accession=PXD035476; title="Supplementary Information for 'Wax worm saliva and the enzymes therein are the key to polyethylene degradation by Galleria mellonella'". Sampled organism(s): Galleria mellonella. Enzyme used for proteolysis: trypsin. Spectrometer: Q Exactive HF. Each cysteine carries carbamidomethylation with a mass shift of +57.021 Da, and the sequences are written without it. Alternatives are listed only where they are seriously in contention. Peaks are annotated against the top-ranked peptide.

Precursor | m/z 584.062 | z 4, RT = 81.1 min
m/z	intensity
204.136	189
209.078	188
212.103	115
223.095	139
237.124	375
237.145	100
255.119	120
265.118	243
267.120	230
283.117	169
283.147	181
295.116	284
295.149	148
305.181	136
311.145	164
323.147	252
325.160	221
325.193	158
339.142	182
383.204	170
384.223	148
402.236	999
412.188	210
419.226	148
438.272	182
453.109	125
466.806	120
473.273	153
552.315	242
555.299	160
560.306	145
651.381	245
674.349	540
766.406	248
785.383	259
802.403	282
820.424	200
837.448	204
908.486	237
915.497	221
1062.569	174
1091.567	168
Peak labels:
204.14  y2 +GK
305.18  y3 +T
402.24  y4 +P
473.27  y5 +A
560.31  y6 +S
674.35  y7 +N
802.40  y8 +Q
915.50  y9 +L
1062.57  y10 +F
212.10  b2 +NP
325.19  b3 +L
438.27  b4 +L
552.32  b5 +N
651.38  b6 +V
766.41  b7 +D
837.45  b8 +A
908.49  b9 +A
384.22  y4-H2O
785.38  y8-NH3
820.42  b8-NH3
1091.57  b11-NH3
237.12  int TY-CO
265.12  int TY
412.19  int TYF
Leading candidate: NPLLNVDAAVTYFLQNSAPTGK
Certainty: 0.99
Modifications: none
Molecular formula: C105H165N27O33
Theoretical neutral mass: 2332.2063 Da
Backbone bonds with an ion: 17 of 21